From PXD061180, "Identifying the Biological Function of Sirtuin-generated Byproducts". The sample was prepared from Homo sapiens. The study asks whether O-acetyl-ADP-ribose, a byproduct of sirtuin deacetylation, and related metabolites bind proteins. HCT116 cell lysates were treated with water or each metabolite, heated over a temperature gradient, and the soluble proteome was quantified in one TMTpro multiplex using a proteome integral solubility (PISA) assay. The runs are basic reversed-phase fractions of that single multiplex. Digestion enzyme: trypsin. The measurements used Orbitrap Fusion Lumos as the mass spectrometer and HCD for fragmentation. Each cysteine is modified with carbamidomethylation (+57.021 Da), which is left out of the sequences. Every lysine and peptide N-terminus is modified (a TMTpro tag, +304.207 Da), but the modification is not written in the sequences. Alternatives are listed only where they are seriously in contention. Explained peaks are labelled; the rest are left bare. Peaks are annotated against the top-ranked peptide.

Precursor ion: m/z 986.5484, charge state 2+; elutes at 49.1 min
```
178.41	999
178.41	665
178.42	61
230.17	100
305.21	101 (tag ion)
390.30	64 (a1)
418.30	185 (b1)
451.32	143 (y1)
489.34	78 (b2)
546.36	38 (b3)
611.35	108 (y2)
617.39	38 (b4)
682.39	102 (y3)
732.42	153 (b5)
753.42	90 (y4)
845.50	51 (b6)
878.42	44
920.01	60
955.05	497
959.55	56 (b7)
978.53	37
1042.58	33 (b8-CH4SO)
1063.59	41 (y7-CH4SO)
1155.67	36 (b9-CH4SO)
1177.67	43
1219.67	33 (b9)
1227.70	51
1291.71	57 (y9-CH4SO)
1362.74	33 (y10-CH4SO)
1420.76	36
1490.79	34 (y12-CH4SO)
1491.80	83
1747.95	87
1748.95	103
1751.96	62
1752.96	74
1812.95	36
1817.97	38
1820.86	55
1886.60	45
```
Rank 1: IAGADINM[Oxidation]LAACK (0.99)
Modifications: oxidation on M8; Theoretical neutral mass: 1971.0778 Da; Error: +2.2 ppm; Species: Homo sapiens; Neutral mass: 1971.082 Da; Specificity: one end was not made by the enzyme; Stretches of unproven order: M8-L9